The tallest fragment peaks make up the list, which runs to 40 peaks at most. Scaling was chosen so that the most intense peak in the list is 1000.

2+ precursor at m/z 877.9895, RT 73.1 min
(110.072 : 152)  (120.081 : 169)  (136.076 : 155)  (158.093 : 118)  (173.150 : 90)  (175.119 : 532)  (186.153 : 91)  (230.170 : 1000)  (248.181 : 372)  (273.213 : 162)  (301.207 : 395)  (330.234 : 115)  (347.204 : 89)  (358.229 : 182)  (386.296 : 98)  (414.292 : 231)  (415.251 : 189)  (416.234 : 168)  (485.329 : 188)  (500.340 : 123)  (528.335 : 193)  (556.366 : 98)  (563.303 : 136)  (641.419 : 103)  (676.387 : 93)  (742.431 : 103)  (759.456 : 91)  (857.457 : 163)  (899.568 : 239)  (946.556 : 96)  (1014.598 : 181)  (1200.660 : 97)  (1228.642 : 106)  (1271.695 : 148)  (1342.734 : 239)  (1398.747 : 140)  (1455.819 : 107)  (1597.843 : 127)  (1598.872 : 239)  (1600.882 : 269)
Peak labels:
175.119: y1 +R
347.204: y3 +TA
358.229: b1 +[TMT6plex]-Q
415.251: b2 +G
528.335: b3 +I
641.419: b4 +L
946.556: b7 +TGF
158.093: y1-NH3
330.234: a1
500.340: a3
120.081: immonium F
136.076: immonium Y
230.170: tag ion
Best hit: [TMT6plex]-QGILTGFVYAETAR (0.99)
Elemental formula: C77[13C]4H128N19[15N]O23
Calculated mass: 1753.9566 Da
Precursor error: +4.5 ppm
Backbone bonds with an ion: 7 of 13
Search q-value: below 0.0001
Precursor neutral mass: 1753.964 Da
Probably co-isolated: [TMT6plex]-AIAAADDVTLVGAIAR [z=2] - b2 414.292, b3 485.329, b4 556.366, b6 742.431, b7 857.457, y9 899.568, y10 1014.598, y12 1200.660, y13 1271.695, y14 1342.734, y15 1455.819

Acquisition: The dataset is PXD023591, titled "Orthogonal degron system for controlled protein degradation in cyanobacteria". Taxonomy: Synechococcus elongatus PCC 7942 = FACHB-805. Acetone precipitation, TFE-assisted reduction/alkylation, trypsin/LysC digestion, C18 StageTip cleanup, TMT labelling and pooling; nanoLC C18 125-min gradient on Q Exactive HF-X, top-15 HCD DDA. Sample details: strain: PCC 7942; method: TMT labelling, nanoLC-MS/MS Q Exactive HF-X, HCD DDA; mixed conditions: uninduced, 2 h induced, 4 h induced degron system (3 replicates each). Digestion was done with trypsin.